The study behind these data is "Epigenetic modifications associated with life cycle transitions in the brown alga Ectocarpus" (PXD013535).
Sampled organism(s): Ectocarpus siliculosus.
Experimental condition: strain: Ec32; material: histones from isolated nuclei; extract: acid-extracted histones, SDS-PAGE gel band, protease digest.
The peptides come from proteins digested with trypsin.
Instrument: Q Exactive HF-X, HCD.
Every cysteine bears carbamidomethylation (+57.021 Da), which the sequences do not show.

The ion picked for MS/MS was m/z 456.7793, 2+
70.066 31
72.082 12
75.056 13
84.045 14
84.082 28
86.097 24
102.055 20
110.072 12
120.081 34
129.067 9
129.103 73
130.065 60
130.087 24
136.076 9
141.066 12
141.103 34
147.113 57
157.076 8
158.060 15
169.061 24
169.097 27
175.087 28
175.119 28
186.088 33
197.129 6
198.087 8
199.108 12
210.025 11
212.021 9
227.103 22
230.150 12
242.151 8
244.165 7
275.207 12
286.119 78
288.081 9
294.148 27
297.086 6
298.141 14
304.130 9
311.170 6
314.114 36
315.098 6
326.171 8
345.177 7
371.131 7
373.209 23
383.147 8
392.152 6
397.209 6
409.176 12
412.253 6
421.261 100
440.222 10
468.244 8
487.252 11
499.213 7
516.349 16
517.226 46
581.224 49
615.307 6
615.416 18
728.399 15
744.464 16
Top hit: APEVAAVKK
Probability: 99%
Runners-up: nothing close
Modified residues: none
Chemical formula: C41H73N11O12
Mass error: +0.0 ppm
Species: Ectocarpus siliculosus
Measured neutral mass: 911.544 Da
Order not fixed by the main ion series: A6-V7
Marked peaks:
m/z 421.261: y8^2+
m/z 129.103: y1-H2O
m/z 147.113: y1
m/z 141.103: a2
m/z 70.066: imm P
m/z 84.082: imm K-NH3
m/z 169.097: b2
m/z 130.087: y1-NH3
m/z 102.055: imm E
m/z 615.416: y6
m/z 516.349: y5
m/z 744.464: y7
m/z 298.141: b3
m/z 84.045: imm E-H2O
m/z 275.207: y2
m/z 72.082: imm V
m/z 242.151: int VAA
m/z 326.171: int PEV
m/z 468.244: b5
m/z 412.253: y8-H2O^2+
m/z 397.209: b4
Probable co-eluting peptide: GQLQNPEK (2+), giving b2 186.088, y3 373.209, y4 487.252, y5 615.307, y6 728.399